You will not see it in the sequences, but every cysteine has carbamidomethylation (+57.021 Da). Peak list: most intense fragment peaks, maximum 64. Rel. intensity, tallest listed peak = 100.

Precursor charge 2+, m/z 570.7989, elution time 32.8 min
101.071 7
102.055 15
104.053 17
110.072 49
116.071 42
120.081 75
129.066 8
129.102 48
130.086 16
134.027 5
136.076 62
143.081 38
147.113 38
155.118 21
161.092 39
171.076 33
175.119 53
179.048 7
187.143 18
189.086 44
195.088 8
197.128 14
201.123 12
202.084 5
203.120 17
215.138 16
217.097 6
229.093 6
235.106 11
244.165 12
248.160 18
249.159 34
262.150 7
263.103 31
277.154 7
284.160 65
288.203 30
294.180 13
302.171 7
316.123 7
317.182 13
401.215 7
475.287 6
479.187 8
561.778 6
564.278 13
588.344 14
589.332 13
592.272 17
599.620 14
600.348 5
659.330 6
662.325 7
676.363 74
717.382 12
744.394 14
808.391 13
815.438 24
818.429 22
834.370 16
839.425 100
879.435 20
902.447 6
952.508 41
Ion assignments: y1 (147.113) | y2 (248.160) | y4 (475.287) | y5 (589.332) | y6 (676.363) | y7 (839.425) | y8 (952.508) | b2 (189.086) | b3 (302.171) | y1-H2O (129.102) | y1-NH3 (130.086) | y6-NH3 (659.330) | b2-H2O (171.076) | b3-H2O (284.160) | a2 (161.092) | int SNN (316.123) | int YSNN (479.187) | Y immonium (136.076)
Peptide call: STLYSNNITK
Confidence: 0.99
Modified residues: none
Monoisotopic mass: 1139.5823 Da
Matched intensity: 44%
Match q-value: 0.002
Protein: NAD(P) transhydrogenase, mitochondrial (NNT, Q13423)
Peptide ends: one end was not made by the enzyme
Stretches of unproven order: S1-T2, N7-I8

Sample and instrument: Origin (species): Homo sapiens. Label-free proteomic comparison of the two craniopharyngioma subtypes, adamantinomatous (ACP) and papillary (PCP), using frozen tumor tissue. Six ACP and six PCP tumors were each analysed by single-run LC-MS/MS to find subtype-associated protein changes. The sample: material: tumor tissue; clinical group: papillary craniopharyngioma. Digestion of the proteins employed trypsin. The mass spectrometer used was Q Exactive Plus, with HCD as the fragmentation method.